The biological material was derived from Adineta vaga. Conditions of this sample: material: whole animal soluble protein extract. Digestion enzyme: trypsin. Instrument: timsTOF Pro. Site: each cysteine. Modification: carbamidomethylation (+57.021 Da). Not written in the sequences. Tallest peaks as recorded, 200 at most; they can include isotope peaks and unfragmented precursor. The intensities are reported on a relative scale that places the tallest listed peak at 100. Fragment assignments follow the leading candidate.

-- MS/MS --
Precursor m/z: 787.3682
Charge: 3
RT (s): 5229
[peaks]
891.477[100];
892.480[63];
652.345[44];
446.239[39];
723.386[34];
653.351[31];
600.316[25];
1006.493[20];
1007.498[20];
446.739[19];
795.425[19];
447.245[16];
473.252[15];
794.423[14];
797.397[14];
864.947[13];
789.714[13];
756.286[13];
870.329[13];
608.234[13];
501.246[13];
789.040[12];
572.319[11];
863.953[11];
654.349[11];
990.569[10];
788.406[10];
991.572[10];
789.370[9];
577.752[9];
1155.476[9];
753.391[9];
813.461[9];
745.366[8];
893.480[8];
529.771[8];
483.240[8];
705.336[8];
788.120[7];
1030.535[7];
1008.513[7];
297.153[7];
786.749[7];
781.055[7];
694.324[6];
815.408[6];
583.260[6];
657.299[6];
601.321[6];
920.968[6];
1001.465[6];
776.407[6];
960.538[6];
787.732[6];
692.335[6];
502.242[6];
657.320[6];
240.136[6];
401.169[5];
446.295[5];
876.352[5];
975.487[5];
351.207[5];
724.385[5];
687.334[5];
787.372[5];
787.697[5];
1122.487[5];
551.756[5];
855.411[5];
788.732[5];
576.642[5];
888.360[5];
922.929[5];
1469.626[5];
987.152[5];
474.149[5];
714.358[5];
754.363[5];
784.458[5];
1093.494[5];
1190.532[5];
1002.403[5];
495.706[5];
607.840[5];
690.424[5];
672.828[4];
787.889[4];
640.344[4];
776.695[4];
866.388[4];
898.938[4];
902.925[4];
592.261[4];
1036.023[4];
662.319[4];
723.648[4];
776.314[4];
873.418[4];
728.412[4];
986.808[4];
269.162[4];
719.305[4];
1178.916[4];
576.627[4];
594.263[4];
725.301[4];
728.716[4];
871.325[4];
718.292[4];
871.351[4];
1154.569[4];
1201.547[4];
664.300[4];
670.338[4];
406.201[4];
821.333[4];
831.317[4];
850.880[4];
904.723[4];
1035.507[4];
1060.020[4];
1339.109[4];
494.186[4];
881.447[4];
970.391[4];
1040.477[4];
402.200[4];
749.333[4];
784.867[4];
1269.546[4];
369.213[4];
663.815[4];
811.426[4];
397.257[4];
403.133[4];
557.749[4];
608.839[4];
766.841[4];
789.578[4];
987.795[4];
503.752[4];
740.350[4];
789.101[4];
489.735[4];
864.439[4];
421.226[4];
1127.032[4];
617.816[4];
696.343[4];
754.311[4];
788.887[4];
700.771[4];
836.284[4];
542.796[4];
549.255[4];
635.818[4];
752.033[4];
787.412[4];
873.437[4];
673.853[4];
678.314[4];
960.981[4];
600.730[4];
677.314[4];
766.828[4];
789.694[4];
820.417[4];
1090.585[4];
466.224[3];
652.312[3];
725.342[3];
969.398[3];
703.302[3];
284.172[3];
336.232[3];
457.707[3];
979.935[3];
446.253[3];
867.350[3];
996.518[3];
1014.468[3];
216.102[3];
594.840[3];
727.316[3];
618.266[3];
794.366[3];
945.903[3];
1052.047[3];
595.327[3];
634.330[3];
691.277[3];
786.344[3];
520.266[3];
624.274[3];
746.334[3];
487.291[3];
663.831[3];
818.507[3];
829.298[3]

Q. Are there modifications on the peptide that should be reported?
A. None to report.

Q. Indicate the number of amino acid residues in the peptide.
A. Peptide length = 22 residues.

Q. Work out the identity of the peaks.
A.
| m/z | ion |
|---|---|
| 351.207 | y3 |
| 652.345 | y6 |
| 723.386 | y7 |
| 794.423 | y8 |
| 891.477 | y9 |
| 446.239 | y9++ |
| 1006.493 | y10 |
| 503.752 | y10++ |
| 216.102 | b3 |
| 501.246 | b5 |
| 600.316 | b6 |
| 714.358 | b7 |
| 815.408 | b8 |
| 1093.494 | b10 |
| 1469.626 | b13 |
| 1014.468 | y18-H2O++ |
| 297.153 | b4-H2O |
| 483.240 | b5-H2O |
| 696.343 | b7-H2O |
| 797.397 | b8-H2O |
| 1190.532 | b11-NH3 |
| 473.252 | a5 |
| 572.319 | a6 |
| 787.412 | a8 |
| 787.372 | parent+++ |
| 240.136 | int. PAA |
| 494.186 | int. NTYD |
| 446.739 | y9++ M+1 |
| 447.245 | y9++ M+2 |
| 601.321 | b6 M+1 |
| 653.351 | y6 M+1 |
| 654.349 | y6 M+2 |
| 724.385 | y7 M+1 |
| 892.480 | y9 M+1 |
| 893.480 | y9 M+2 |
| 1007.498 | y10 M+1 |

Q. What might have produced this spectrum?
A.
1) AGSVWVNTYDNFDPAAPFGGFK [confident]

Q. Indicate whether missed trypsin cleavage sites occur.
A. Missed cleavages: none.

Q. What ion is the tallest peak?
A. The identity of the m/z 891.477 peak is y9: the last 9 residues (PAAPFGGFK), charge 1+.